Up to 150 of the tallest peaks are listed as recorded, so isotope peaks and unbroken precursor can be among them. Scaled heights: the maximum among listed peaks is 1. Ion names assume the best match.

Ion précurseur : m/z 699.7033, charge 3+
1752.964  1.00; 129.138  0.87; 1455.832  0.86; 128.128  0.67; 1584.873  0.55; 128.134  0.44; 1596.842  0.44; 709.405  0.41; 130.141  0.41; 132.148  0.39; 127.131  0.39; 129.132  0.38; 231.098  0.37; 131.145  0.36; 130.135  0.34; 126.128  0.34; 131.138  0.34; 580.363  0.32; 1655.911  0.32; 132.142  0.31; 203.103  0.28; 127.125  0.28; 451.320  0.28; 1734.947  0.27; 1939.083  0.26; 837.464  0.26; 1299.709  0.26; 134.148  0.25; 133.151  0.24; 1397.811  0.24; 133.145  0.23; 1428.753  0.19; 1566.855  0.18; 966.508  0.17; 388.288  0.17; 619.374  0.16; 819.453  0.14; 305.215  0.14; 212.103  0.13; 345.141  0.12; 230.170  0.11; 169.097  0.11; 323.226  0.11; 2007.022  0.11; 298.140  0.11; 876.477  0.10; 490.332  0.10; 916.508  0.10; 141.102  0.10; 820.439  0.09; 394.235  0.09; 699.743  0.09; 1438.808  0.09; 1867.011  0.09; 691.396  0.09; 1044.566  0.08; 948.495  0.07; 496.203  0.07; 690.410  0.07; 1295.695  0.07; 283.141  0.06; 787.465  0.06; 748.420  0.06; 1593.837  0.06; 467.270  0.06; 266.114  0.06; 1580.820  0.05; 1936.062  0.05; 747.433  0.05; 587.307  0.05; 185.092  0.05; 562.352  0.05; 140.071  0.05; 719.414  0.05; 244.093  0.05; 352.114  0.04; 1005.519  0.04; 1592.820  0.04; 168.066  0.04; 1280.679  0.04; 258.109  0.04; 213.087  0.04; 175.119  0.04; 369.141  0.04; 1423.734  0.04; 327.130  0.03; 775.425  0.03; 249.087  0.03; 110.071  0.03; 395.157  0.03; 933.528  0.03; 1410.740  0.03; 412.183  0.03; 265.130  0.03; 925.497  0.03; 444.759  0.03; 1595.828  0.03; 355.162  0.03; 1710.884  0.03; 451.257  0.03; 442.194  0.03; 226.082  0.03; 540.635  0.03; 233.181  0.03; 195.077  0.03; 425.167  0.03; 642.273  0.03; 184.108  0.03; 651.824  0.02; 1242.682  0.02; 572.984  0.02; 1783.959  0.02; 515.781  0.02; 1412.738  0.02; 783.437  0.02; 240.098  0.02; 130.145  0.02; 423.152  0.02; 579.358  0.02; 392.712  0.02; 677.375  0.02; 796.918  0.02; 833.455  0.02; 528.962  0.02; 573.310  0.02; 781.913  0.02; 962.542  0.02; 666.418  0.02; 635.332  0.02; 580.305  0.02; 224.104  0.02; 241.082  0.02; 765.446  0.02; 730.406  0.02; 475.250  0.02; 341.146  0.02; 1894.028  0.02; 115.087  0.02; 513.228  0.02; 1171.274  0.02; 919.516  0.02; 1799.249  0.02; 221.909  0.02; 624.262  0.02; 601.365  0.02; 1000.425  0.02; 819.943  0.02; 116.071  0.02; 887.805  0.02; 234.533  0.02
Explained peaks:
y1+ +K(+304.21): 451.32
y2+ +E: 580.36
y3+ +E: 709.41
y4+ +Q: 837.46
y5+ +E: 966.51
y7+ +GK(+304.21): 1455.83
y8+ +E: 1584.87
y9+ +A: 1655.91
y10+ +P: 1752.96
y11+ +N: 1867.01
b2+ +TE: 231.10
b3+ +N: 345.14
b4+ +P: 442.19
b5+ +A: 513.23
b6+ +E: 642.27
y2-H2O+: 562.35
y3-H2O+: 691.40
y4-H2O+: 819.45
y4-NH3+: 820.44
y5-H2O+: 948.50
y7-NH3+: 1438.81
y7-H2O++: 719.41
y8-H2O+: 1566.86
y9-NH3++: 819.94
y10-H2O+: 1734.95
y11-NH3++: 925.50
b2-H2O+: 213.09
b3-H2O+: 327.13
b4-NH3+: 425.17
b5-NH3+: 496.20
b6-H2O+: 624.26
a2+: 203.10
int. PA-CO: 141.10
int. PA: 169.10
int. NP-CO: 184.11
int. NP: 212.10
int. EN-H2O: 226.08
int. EQ-H2O: 240.10
int. EN: 244.09
int. EQ: 258.11
int. NPA: 283.14
int. PAE: 298.14
int. ENP: 341.15
int. PAEG: 355.16
int. ENPA: 412.18
int. GK(+304.21): 490.33
int. EGK(+304.21)-H2O: 601.37
int. EGK(+304.21): 619.37
int. K(+304.21)EQ: 690.41
int. GK(+304.21)EQ: 747.43
int. EGK(+304.21)E: 748.42
int. PAEGK(+304.21): 787.47
int. PAEGK(+304.21)E: 916.51
intact tag: 305.22
tag reporter: 126.13
tag reporter: 127.13
tag reporter: 127.13
tag reporter: 128.13
tag reporter: 128.13
tag reporter: 129.13
tag reporter: 129.14
tag reporter: 130.14
tag reporter: 130.14
tag reporter: 130.15
tag reporter: 131.14
tag reporter: 131.15
tag reporter: 132.14
tag reporter: 132.15
tag reporter: 133.15
tag reporter: 133.15
tag reporter: 134.15
Sequence: TENPAEGK(+304.21)EQEEK(+304.21) 99%
Modifications: a TMTpro tag on K8 and a TMTpro tag on K13
Elemental formula: C76[13C]14H147N19[15N]4O33
Error: -0.1 ppm
Intensity explained: 77%
Bond coverage: 10 of 12
Neutral mass: 2096.088 Da

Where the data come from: Organism(s): Rattus norvegicus. Sample details: material: hippocampus; time: young adult (8 weeks old at start); tmt mix: ethanol gavage and water gavage rats; fraction: 5. Protein digestion was performed with trypsin. Spectra from Q Exactive HF.